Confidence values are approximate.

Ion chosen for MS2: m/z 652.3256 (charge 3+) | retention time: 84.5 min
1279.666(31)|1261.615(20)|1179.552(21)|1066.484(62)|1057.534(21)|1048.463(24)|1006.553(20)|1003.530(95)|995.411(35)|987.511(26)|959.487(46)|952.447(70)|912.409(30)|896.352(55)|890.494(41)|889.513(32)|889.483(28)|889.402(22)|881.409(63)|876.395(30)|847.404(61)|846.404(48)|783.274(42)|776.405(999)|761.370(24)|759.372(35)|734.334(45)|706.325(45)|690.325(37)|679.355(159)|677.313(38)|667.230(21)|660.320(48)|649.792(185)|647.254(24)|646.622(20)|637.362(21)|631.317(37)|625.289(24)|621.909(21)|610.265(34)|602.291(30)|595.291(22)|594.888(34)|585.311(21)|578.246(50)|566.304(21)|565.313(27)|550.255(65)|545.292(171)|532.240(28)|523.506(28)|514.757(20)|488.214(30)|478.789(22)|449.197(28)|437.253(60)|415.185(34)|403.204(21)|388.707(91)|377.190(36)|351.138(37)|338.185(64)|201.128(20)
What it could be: {"N[Deamidated]LEGYVGFANLPNQVYR": 0.98}
Calculated mass: 1953.9585 Da
Backbone bonds with an ion: 12 of 16
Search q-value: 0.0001
From protein: Septin-7 (SEPTIN7, Q16181)
Protein's organism: Homo sapiens
Observed mass: 1953.955 Da
Residues the ladder does not order: N1-G4, Y16-R17
Assignments: 338.185 y2; 388.707 y6^2; 415.185 b4; 437.253 y3; 550.255 a5; 565.313 y4; 578.246 b5; 602.291 internal-PNQVY; 631.317 y11-NH3^2; 677.313 b6; 679.355 y5; 734.334 b7; 759.372 y6-NH3; 776.405 y6; 881.409 b8; 889.483 y7; 952.447 b9; 1003.530 y8; 1048.463 b10-H2O; 1057.534 y9-NH3; 1066.484 b10; 1179.552 b11; 1261.615 y11-NH3

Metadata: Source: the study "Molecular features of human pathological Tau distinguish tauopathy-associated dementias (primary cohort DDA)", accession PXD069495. The specimen is from Homo sapiens. Recorded for this sample: material: cerebral cortex; clinical group: chronic traumatic encephalopathy; extract: sarkosyl-insoluble fraction. The protease here was trypsin. Instrument for these spectra: timsTOF Pro.